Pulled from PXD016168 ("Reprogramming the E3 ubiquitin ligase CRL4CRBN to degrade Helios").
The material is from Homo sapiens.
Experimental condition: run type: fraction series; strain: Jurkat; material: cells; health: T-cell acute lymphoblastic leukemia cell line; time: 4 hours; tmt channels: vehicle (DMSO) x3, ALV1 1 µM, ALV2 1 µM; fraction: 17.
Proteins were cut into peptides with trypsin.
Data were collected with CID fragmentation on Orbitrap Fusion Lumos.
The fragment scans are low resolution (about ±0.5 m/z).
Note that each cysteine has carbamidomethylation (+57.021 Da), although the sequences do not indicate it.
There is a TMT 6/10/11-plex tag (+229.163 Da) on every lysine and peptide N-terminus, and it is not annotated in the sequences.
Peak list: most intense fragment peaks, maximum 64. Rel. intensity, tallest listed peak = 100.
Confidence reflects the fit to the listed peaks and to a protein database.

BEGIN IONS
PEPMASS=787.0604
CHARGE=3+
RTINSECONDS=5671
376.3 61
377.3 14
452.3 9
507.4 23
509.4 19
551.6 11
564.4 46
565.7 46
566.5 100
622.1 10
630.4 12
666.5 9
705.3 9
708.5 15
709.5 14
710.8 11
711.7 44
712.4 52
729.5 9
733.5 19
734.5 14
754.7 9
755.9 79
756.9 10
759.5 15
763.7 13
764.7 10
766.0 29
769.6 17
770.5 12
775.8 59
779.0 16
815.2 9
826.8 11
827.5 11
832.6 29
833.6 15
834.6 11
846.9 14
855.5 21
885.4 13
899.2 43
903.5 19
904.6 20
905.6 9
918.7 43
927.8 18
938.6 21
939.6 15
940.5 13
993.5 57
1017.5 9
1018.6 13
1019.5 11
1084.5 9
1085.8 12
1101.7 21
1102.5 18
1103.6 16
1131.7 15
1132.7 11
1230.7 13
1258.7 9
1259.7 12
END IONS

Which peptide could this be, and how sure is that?
M(+15.99)QEVVANLQYDDGSGMK
Confidence: 99%

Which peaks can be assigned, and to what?
y1 376.3; y2 507.4; y8^2+ 551.6; y3 564.4; b8^2+ 565.7; y5 708.5; b10^2+ 711.7; b4 733.5; b12^2+ 826.8; b5 832.6; b5 iso1 833.6; b6 903.5; y7 938.6; y7 iso1 939.6; b7 1017.5; y8 1101.7; y8 iso1 1102.5; b9 1258.7